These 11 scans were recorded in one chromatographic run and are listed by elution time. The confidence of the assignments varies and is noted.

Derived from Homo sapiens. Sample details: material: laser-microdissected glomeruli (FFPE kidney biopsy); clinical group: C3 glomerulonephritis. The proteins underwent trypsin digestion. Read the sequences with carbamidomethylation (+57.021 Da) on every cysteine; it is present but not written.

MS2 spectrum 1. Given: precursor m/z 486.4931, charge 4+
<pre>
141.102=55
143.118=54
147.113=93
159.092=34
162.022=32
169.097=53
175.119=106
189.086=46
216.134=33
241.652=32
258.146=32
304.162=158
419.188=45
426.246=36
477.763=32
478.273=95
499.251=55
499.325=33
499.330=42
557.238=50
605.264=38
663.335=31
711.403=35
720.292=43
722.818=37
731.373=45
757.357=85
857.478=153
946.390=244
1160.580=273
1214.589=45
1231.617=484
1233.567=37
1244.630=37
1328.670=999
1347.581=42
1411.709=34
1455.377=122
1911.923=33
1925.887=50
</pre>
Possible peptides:
1. K(+14.02)IKDPDASKPEDWDER	85%
2. KIK(+14.02)DPDASKPEDWDER	5%
Same sequence; the site is what is uncertain.
Monoisotopic mass: 1941.9432 Da | Bonds covered: 9 of 15 | Organism: Homo sapiens
What each peak is, assuming the first: 946.390 [y7+], 304.162 [y2+], 175.119 [y1+], 499.251 [internal PDASK], 419.188 [y3+], 720.292 [y5+], 1347.581 [y11+], 605.264 [y4+], 722.818 [y12++], 711.403 [b6+], 159.092 [imm W], 499.325 [b4+], 241.652 [b4-NH3++]

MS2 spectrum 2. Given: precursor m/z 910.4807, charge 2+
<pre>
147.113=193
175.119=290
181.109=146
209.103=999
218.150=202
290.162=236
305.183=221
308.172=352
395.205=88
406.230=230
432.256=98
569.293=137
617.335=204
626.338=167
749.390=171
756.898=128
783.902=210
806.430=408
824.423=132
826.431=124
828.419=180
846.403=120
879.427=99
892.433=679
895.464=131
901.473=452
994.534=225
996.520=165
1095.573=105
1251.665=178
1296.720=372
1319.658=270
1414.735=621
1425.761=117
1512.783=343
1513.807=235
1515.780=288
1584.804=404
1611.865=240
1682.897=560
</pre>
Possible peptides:
1. HAVSEGTKAVTK(+42.01)YTSAK	75%
2. HAVSEGTK(+42.01)AVTKYTSAK	10%
Same sequence; the site is what is uncertain.
What each peak is, assuming the first: 209.103 [b2+], 1414.735 [b13+], 1682.897 [y16+], 901.473 [prec-H2O++], 806.430 [y15++], 1584.804 [b15-H2O+], 1296.720 [y12+], 308.172 [b3+], 1512.783 [y14+], 1515.780 [b14+], 1611.865 [y15+], 290.162 [b3-H2O+], 406.230 [y4+], 305.183 [y3+], 617.335 [b12-H2O++], 218.150 [y2+], 147.113 [y1+], 828.419 [b16-H2O++], 1251.665 [b12+], 749.390 [b14-H2O++], 626.338 [b12++], 181.109 [a2+], 569.293 [y5+], 756.898 [y14++], 1425.761 [y13+], 395.205 [b4+]

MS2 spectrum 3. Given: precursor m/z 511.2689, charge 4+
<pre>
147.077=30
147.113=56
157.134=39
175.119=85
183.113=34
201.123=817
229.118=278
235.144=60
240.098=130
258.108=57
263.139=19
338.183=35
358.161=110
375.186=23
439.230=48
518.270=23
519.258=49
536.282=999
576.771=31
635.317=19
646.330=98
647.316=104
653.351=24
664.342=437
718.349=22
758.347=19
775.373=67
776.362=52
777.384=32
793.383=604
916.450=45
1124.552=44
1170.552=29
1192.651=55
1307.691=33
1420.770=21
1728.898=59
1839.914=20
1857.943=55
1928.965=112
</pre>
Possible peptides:
1. LAEYHAK(+14.02)ATEHLSTLSEK	25%
What each peak is: 664.342 [y6+], 1928.965 [y17+], 647.316 [y6-NH3+], 646.330 [y6-H2O+], 775.373 [b14-NH3++], 1728.898 [y15+], 147.113 [y1+], 1857.943 [y16+], 439.230 [internal HLST], 157.134 [a2+], 338.183 [internal HLS], 1839.914 [y16-H2O+]

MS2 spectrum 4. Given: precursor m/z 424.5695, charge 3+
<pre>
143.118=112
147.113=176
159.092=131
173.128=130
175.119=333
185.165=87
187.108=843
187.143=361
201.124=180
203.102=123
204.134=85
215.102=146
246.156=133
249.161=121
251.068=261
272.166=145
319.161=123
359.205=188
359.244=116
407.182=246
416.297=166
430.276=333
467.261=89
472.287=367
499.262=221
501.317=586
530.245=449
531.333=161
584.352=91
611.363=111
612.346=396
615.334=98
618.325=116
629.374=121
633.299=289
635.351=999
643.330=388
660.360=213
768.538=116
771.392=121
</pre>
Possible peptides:
1. K(+14.02)EEELQAALAR	85%
Monoisotopic mass: 1270.6881 Da | Bonds covered: 7 of 10
What each peak is: 501.317 [y5+], 530.245 [b4+], 612.346 [y6-NH3+], 643.330 [b5+], 430.276 [y4+], 175.119 [y1+], 246.156 [y2+], 629.374 [y6+], 771.392 [b6+], 359.244 [y3+], 615.334 [a5+]

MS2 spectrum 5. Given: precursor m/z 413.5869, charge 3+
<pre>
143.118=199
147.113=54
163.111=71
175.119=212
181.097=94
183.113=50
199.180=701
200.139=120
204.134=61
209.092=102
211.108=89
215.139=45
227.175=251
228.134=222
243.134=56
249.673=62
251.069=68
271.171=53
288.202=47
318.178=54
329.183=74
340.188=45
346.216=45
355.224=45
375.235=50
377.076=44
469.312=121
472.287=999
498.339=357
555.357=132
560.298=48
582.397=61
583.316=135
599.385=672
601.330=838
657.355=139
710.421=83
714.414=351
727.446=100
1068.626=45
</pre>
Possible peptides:
1. AVGK(+14.02)VIPELNGK	70%
What each peak is: 228.134 [b3+], 143.118 [a2+], 657.355 [y6+], 469.312 [b5+], 200.139 [a3+], 329.183 [y6++], 582.397 [b6+], 204.134 [y2+], 318.178 [y3+], 147.113 [y1+], 560.298 [y5+]

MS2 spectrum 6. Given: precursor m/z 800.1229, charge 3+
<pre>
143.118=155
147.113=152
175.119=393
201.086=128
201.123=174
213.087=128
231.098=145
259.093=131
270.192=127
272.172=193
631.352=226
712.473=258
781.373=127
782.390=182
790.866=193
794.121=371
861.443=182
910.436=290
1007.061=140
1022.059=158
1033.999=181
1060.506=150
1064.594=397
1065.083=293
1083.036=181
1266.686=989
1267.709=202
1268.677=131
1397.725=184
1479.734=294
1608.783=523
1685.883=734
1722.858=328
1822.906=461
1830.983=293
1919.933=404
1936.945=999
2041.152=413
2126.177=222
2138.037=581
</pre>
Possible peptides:
1. LRSPLPWQHRLEGDTLIIPR via the M+1 peak	85%
Monoisotopic mass: 2396.3441 Da | Bonds covered: 7 of 19 | Organism: Homo sapiens
What each peak is: 1685.883 [b14+], 2041.152 [y17+], 1064.594 [y18++], 175.119 [y1+], 794.121 [prec-NH3+++], 1830.983 [y15+], 712.473 [y6+], 2126.177 [b18+], 272.172 [y2+], 1007.061 [b17++], 270.192 [b2+]

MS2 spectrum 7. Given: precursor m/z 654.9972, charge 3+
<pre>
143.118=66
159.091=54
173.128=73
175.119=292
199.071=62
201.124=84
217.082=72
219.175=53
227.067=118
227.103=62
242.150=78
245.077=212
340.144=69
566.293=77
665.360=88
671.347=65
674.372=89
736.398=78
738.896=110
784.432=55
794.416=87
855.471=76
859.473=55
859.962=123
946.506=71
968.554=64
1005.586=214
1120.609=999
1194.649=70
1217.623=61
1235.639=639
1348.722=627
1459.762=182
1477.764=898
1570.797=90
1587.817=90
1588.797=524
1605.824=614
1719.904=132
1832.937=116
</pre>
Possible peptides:
1. EDLQ(+0.98)ELNDRLAVYIDR	55%
2. EDLQELN(+0.98)DRLAVYIDR	40%
Same sequence; the site is what is uncertain.
Organism: Homo sapiens
What each peak is, assuming the first: 1120.609 [y9+], 1605.824 [y13+], 1588.797 [y13-NH3+], 175.119 [y1+], 1005.586 [y8+], 245.077 [b2+], 1459.762 [y12-NH3+], 859.962 [y14++], 227.067 [b2-H2O+], 738.896 [y12++], 1587.817 [y13-H2O+], 674.372 [y11++], 665.360 [y5+], 794.416 [y13-H2O++], 736.398 [y6+], 566.293 [y4+], 217.082 [a2+], 1217.623 [y10-NH3+]

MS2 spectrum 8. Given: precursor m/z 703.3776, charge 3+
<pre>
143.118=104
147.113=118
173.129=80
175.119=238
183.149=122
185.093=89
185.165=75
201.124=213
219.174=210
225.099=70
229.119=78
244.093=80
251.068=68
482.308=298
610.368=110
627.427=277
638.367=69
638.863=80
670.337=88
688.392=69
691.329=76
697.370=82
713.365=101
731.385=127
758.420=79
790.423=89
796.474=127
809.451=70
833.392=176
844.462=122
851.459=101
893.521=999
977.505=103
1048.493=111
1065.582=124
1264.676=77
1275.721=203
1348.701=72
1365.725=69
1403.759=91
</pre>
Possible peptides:
1. HSQFIGYPITLYLEK(+14.02)ER	30%
What each peak is: 175.119 [y1+], 1275.721 [y10+], 833.392 [b7+], 1065.582 [y8+], 977.505 [y16-NH3++], 851.459 [y6+], 670.337 [b6+], 697.370 [prec-H2O+++], 638.863 [y10++ 13C], 225.099 [b2+], 638.367 [y10++], 688.392 [y5+]

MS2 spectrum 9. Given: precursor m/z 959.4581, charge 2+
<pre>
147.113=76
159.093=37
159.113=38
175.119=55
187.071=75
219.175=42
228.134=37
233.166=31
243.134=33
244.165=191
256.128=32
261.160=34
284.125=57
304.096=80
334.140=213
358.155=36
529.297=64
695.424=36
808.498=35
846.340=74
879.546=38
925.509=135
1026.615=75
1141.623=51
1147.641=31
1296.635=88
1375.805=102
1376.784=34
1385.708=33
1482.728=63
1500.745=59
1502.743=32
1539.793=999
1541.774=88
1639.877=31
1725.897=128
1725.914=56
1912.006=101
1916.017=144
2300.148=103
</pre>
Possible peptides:
1. DGMLDDDEFALANHLIK via the M+1 peak	90%
Monoisotopic mass: 1915.8986 Da | Bonds covered: 8 of 16 | Organism: Homo sapiens
What each peak is: 304.096 [b3+], 147.113 [y1+], 1026.615 [y9+], 1482.728 [y13-H2O+], 1500.745 [y13+], 879.546 [y8+], 695.424 [y6+], 808.498 [y7+], 1385.708 [y12+]

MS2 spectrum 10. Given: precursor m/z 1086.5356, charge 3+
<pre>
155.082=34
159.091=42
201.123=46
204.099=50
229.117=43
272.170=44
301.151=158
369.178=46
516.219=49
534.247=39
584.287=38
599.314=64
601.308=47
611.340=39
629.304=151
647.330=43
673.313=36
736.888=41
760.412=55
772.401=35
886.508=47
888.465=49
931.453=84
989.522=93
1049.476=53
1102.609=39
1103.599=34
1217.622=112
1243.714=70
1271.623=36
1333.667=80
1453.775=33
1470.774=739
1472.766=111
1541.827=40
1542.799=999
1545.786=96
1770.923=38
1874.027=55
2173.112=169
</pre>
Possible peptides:
1. DLRN(+0.98)VSTGDVNVEMNAAPGVDLTQLLNNMR	25%
2. DLR(+0.98)NVSTGDVNVEMNAAPGVDLTQLLNNMR	10%
Same sequence; the site is what is uncertain.
What each peak is, assuming the first: 1470.774 [y13+], 1217.622 [y10+], 989.522 [y8+], 599.314 [b5+], 760.412 [y6+], 888.465 [y7+], 201.123 [a2+], 369.178 [internal PGVD], 229.117 [b2+], 647.330 [y5+], 1541.827 [y14+], 1102.609 [y9+], 534.247 [y4+], 1271.623 [b12+]

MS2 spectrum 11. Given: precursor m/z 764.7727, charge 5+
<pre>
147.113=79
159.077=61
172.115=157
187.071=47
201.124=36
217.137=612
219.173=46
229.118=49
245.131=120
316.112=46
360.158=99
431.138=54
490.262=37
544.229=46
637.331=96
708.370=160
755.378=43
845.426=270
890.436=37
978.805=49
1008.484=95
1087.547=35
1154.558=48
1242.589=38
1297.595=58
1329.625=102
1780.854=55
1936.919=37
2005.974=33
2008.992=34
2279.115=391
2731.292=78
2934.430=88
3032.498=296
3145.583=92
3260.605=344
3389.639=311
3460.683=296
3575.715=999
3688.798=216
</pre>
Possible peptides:
1. MLDAEDIVNTARPDEK(+14.02)AIMTYVSSFYHAFSGAQK	55%
2. MLDAEDIVNTAR(+14.02)PDEKAIMTYVSSFYHAFSGAQK	10%
3. MLDAEDIVNTARPDE(+14.02)KAIMTYVSSFYHAFSGAQK	10%
4. MLDAEDIVNTARPD(+14.02)EKAIMTYVSSFYHAFSGAQK	5%
Same sequence; the site is what is uncertain.
What each peak is, assuming the first: 3575.715 [y32+], 217.137 [a2+], 2279.115 [y20+], 3260.605 [y29+], 3389.639 [y30+], 3032.498 [y27+], 3460.683 [y31+], 845.426 [y8+], 3688.798 [y33+], 708.370 [y7+], 245.131 [b2+], 360.158 [b3+], 637.331 [y6+], 1008.484 [y9+], 3145.583 [y28+], 147.113 [y1+], 159.077 [internal DA-CO], 431.138 [internal DAED], 229.118 [internal LD], 187.071 [internal DA], 316.112 [internal DAE], 1242.589 [y11+], 1936.919 [y17+], 490.262 [y5+], 201.124 [internal LD-CO], 1087.547 [y29+++]